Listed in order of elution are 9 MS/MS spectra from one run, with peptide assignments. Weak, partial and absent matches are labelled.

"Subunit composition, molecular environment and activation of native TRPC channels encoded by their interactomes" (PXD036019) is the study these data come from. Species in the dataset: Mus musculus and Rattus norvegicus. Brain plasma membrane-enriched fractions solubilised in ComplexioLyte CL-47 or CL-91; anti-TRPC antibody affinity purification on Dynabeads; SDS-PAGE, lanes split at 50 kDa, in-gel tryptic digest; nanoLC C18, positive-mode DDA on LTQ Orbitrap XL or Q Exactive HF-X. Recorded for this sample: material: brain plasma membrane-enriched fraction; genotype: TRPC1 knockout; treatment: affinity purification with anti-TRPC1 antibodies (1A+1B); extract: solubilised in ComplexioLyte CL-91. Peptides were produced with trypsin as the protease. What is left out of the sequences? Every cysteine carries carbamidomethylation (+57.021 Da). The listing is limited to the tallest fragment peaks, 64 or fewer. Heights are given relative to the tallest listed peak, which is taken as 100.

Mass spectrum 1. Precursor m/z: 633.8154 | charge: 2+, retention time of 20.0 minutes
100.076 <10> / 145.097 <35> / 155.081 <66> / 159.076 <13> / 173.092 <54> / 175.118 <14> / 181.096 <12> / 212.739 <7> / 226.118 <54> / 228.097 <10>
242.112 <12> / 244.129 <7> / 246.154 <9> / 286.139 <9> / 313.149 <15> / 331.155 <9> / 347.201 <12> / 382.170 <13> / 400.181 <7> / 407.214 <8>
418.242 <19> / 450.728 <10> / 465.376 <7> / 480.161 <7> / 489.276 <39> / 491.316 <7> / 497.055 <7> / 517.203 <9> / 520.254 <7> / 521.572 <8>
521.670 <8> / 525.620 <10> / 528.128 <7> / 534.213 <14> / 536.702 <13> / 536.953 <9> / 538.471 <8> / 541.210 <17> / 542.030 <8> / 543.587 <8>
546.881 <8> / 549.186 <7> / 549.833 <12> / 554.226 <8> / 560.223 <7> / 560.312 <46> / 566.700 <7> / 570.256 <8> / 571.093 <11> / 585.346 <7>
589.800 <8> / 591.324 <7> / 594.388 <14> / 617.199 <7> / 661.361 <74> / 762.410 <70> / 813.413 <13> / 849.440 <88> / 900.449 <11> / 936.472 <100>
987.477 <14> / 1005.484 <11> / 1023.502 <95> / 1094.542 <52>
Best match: ATASSSTTAAATAR [firm]
Monoisotopic mass: 1265.6212 Da
Share of listed intensity explained: 69%
Species: Mus musculus
Termini: one end was not made by the enzyme
Labelled peaks: a2 145.097; b2-H2O 155.081; AS internal 159.076; b2 173.092; y1 175.118; b3-H2O 226.118; b3 244.129; y2 246.154; b4-H2O 313.149; y3 347.201; b5-H2O 400.181; y4 418.242; y5 489.276; y6 560.312; y7 661.361; y8 762.410; y9 849.440; y10 936.472; y11-H2O 1005.484; y11 1023.502; y12 1094.542

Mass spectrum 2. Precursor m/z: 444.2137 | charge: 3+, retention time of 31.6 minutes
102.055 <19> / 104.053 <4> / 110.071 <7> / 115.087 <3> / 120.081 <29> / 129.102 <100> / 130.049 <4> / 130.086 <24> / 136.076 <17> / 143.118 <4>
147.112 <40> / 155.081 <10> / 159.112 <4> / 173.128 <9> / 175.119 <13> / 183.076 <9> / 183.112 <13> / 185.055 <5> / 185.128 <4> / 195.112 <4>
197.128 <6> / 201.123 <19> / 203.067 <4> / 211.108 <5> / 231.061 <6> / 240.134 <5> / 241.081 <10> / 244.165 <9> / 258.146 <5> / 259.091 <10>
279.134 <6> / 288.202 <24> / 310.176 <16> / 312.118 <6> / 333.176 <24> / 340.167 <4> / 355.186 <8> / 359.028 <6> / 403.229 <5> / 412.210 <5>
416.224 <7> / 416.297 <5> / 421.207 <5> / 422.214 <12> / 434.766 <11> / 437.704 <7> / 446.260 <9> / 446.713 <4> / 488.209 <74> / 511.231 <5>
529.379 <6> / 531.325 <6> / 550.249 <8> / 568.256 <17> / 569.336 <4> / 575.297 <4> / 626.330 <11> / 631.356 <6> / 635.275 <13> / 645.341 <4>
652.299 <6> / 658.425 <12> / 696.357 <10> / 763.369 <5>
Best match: (fo)-SRTDFKEEYK [fair]; or S(fo)RTDFKEEYK [speculative]; or SRT(fo)DFKEEYK [speculative]
Localization is not certain.
Labelled peaks (best match): imm E 102.055; imm F 120.081; y1-H2O 129.102; y1-NH3 130.086; imm Y 136.076; y1 147.112; y3-H2O++ 211.108; y2 310.176; y5-NH3++ 340.167; y3-H2O 421.207; y6++ 422.214; b7-H2O++ 437.704; b7++ 446.713; b4 488.209; b8++ 511.231; y4-H2O 550.249; y4 568.256; b5 635.275; y5 696.357; b6 763.369

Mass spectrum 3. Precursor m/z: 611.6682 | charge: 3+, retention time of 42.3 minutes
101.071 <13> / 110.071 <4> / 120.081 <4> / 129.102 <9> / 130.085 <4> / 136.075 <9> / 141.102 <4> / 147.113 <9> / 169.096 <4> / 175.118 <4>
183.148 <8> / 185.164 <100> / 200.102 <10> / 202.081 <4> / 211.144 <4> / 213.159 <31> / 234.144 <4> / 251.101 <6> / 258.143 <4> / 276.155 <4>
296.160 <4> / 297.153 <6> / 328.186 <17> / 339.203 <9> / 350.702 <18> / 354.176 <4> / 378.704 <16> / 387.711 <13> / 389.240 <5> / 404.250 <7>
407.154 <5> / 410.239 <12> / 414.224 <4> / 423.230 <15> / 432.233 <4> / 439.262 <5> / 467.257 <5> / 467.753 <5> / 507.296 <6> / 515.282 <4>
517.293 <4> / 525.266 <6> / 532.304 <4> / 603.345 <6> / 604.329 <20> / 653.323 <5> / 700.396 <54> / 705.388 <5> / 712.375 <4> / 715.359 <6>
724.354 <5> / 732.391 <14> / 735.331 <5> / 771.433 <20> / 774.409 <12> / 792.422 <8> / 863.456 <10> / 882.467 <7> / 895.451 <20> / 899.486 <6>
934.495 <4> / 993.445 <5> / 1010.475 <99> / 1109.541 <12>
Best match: PLQAPPTSAAQAPAQGLSK [firm]
Monoisotopic mass: 1831.9792 Da
Share of listed intensity explained: 37%
Species: Mus musculus
Labelled peaks: imm Q 101.071; y1-H2O 129.102; y1-NH3 130.085; y1 147.113; a2 183.148; b2 211.144; y2 234.144; y5-NH3++ 258.143; PPT internal 296.160; QAP internal 297.153; b3 339.203; y7++ 350.702; PAQG internal 354.176; y4 404.250; b4 410.239; PAQGL internal 467.257; b5 507.296; y5-NH3 515.282; PPTSAA internal 525.266; y5 532.304; y6 603.345; y7 700.396; b7 705.388; y15++ 712.375; y8 771.433; b8-H2O 774.409; b8 792.422; b9 863.456; y9-NH3 882.467; y9 899.486; b10 934.495

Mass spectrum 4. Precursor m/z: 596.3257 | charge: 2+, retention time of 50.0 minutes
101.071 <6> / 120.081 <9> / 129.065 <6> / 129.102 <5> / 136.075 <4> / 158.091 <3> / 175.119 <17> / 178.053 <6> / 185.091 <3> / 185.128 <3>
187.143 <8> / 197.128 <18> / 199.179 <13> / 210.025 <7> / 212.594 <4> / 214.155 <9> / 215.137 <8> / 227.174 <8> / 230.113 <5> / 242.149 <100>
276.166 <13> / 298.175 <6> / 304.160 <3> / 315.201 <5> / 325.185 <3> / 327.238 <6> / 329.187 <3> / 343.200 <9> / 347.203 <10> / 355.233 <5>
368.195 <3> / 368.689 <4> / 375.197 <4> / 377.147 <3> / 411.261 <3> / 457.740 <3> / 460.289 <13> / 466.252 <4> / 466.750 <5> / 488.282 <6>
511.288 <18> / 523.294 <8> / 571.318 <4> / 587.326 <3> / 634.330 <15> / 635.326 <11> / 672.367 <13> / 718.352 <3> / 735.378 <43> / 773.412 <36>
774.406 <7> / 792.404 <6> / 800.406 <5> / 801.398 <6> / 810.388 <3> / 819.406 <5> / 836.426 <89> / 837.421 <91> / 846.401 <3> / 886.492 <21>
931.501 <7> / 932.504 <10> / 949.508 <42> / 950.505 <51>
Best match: GAILTT(fo)M(ox)LATR [tentative]; or GAILTTM(ox)LAT(fo)R [speculative]; or GAILT(fo)TM(ox)LATR [speculative]
Localization is not certain.
Labelled peaks (best match): a2 101.071; b2 129.065; y1-NH3 158.091; y1 175.119; AI internal 185.128; LT-CO internal 187.143; LT-H2O internal 197.128; IL-CO internal 199.179; a3 214.155; LT internal 215.137; IL internal 227.174; b3 242.149; y2 276.166; y5++ 304.160; a4 327.238; y3-H2O 329.187; y3 347.203; b4 355.233; y6++ 368.689; y4 460.289; y8-H2O++ 466.750; y9-H2O++ 523.294; p-H2O++ 587.326; y6-CH4SO 672.367; y6-H2O 718.352; y7-CH4SO 773.412; y7-CH4SO iso1 774.406; y7-H2O 819.406; y7 837.421; y8-CH4SO 886.492; y8-H2O 932.504; y8 950.505

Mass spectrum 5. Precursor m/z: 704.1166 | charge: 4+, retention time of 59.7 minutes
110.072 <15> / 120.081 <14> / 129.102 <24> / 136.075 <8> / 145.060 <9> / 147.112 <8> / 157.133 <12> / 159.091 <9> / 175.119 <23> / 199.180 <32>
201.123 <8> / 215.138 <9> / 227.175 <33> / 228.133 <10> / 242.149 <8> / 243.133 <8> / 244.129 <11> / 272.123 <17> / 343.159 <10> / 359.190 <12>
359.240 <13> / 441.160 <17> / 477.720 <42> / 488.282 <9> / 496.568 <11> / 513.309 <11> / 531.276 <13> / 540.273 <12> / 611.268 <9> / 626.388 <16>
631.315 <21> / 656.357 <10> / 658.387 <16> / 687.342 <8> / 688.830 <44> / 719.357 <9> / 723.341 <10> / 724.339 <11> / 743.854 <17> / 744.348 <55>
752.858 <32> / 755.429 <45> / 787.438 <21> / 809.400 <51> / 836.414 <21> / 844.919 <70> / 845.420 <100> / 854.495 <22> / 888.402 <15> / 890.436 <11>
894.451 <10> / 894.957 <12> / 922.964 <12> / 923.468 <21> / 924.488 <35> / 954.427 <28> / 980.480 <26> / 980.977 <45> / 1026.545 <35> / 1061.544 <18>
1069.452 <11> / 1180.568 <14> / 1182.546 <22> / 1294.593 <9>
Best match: VGDKLLEVN(deam)GVALQDAEHHEAVEALR [good]
Monoisotopic mass: 2812.4355 Da
Share of listed intensity explained: 73%
Labelled peaks: imm H 110.072; a2 129.102; y1 175.119; LL-CO internal 199.180; LE-CO internal 215.138; LL internal 227.175; GVA internal 228.133; LQ internal 242.149; LE internal 243.133; a3 244.129; b3 272.123; N(deam)GVA internal 343.159; y3 359.240; y4 488.282; y9++ 531.276; b6 626.388; y11++ 631.315; y6 658.387; y12++ 688.830; b20+++ 719.357; y13-H2O++ 743.854; y13-NH3++ 744.348; y13++ 752.858; b7 755.429; y14++ 809.400; y15-NH3++ 836.414; y15++ 844.919; y15++ iso1 845.420; b8 854.495; y16++ 894.451; y16++ iso1 894.957; y17++ 922.964; y17++ iso1 923.468; y8 924.488; y18++ 980.480; y18++ iso1 980.977; b10 1026.545; y9 1061.544

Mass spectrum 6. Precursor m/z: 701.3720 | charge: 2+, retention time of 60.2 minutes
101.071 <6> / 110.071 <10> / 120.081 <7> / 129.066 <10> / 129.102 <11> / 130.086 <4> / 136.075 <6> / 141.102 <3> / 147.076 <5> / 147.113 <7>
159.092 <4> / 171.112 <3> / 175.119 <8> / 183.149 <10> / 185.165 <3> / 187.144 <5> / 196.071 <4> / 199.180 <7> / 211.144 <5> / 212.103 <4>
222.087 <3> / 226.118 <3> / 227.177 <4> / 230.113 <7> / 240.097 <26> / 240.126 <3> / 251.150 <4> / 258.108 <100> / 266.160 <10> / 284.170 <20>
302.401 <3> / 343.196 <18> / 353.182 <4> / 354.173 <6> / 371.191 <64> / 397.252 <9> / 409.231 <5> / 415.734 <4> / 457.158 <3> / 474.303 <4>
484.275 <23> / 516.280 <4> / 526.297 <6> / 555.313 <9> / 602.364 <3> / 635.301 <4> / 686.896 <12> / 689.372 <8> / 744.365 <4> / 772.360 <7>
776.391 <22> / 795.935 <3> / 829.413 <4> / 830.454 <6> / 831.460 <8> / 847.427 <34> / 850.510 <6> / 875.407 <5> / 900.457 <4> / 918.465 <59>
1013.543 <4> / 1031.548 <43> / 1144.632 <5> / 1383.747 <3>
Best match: (fo)-TQILAASYELHK [good]
Monoisotopic mass: 1400.7300 Da
Share of listed intensity explained: 76%
Labelled peaks: imm Q 101.071; imm H 110.071; y1-H2O 129.102; y1-NH3 130.086; imm Y 136.075; y1 147.113; IL-CO internal 199.180; IL internal 227.177; a2 230.113; b2-H2O 240.097; LH internal 251.150; b2 258.108; y2-H2O 266.160; y2 284.170; a3 343.196; b3-H2O 353.182; b3 371.191; y3 397.252; b4 484.275; y9++ 516.280; y4 526.297; b5 555.313; y6 776.391; y7-H2O 829.413; y7 847.427; y8-H2O 900.457; y8 918.465; y9-H2O 1013.543; y9 1031.548; y10 1144.632

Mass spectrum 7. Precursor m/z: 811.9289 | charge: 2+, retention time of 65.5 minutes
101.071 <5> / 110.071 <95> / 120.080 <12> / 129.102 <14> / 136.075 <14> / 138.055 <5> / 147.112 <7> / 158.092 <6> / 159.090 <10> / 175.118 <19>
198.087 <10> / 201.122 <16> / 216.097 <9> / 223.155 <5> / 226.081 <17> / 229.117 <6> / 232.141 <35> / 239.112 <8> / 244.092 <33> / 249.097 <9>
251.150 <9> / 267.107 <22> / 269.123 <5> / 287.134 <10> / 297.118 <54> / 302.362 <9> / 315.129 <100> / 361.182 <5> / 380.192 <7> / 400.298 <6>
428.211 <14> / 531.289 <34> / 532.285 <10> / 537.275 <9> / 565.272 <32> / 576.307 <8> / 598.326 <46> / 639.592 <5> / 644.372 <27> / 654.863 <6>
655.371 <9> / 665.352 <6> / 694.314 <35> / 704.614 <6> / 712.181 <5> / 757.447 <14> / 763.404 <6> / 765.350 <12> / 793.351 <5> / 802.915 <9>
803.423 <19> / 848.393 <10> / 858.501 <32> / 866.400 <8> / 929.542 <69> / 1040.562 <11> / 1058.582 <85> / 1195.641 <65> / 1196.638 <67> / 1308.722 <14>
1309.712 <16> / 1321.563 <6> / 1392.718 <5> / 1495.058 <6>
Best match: (fo)-NTALHEATLLGLEGR [fair]; or NT(fo)ALHEATLLGLEGR [speculative]
Localization is not certain.
Labelled peaks (best match): imm H 110.071; y1-NH3 158.092; y1 175.118; a2 216.097; LH-CO internal 223.155; b2-H2O 226.081; y2 232.141; HE-CO internal 239.112; b2 244.092; HE-H2O internal 249.097; LH internal 251.150; HE internal 267.107; a3 287.134; b3-H2O 297.118; b3 315.129; y3 361.182; LHE internal 380.192; b4 428.211; y5 531.289; y5 iso1 532.285; a5 537.275; b5 565.272; y11++ 598.326; y6 644.372; y12++ 654.863; y12++ iso1 655.371; b6 694.314; y7 757.447; b7 765.350; p-H2O++ 802.915; b8-H2O 848.393; y8 858.501; b8 866.400; y9 929.542; y10-H2O 1040.562; y10 1058.582; y11 1195.641; y11 iso1 1196.638; y12 1308.722; y12 iso1 1309.712

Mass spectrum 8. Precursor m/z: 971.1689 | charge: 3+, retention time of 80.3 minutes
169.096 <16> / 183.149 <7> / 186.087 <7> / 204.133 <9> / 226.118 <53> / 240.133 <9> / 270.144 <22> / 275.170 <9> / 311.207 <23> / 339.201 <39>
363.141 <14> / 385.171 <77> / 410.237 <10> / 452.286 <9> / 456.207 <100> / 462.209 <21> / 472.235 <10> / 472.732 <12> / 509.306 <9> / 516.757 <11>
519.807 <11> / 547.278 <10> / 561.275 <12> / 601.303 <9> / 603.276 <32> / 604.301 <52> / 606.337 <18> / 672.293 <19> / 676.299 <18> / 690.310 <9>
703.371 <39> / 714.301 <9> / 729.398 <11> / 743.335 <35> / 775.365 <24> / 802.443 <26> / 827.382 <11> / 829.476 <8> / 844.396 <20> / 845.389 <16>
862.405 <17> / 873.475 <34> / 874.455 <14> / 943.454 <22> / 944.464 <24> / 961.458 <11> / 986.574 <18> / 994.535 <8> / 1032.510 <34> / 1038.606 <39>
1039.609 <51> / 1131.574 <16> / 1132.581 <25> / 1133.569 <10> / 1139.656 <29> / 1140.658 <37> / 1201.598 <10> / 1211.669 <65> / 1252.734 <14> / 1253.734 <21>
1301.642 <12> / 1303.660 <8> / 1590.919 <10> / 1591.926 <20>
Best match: (fo)-LQDAFSAIGQNADLDLPQIAVVGGQSAGK [good]
Monoisotopic mass: 2910.4723 Da
Share of listed intensity explained: 49%
Labelled peaks: GQ internal 186.087; y2 204.133; PQ internal 226.118; b2 270.144; y3 275.170; LPQ internal 339.201; b3 385.171; PQIA internal 410.237; LPQI internal 452.286; b4 456.207; PQIAV internal 509.306; y6 547.278; b5 603.276; y7 604.301; y13++ 606.337; b6-H2O 672.293; b6 690.310; y8 703.371; b7-H2O 743.335; y9 802.443; y10 873.475; y13 1211.669

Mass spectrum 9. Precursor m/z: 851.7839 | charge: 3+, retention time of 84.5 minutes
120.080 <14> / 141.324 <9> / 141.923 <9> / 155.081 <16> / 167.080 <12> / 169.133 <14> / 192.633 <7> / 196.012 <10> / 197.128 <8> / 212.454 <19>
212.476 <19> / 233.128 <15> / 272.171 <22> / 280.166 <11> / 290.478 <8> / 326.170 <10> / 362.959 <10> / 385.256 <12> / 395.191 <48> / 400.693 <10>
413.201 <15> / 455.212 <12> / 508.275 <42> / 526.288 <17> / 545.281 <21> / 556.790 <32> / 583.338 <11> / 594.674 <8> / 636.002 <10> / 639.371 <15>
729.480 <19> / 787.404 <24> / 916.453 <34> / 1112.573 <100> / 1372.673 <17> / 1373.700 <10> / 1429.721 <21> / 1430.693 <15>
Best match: (fo)-LSPSLLATALEGPYPVEEICLPR [fair]
Labelled peaks: GP internal 155.081; PV-CO internal 169.133; PV internal 197.128; y2 272.171; b3 326.170; y3 385.256; b4-H2O 395.191; b4 413.201; PVEE internal 455.212; y8++ 508.275; b5 526.288; y4 545.281; y9++ 556.790; PSLLAT internal 583.338; b6 639.371; y6 787.404; y7 916.453; y9 1112.573; y11 1372.673; y12 1429.721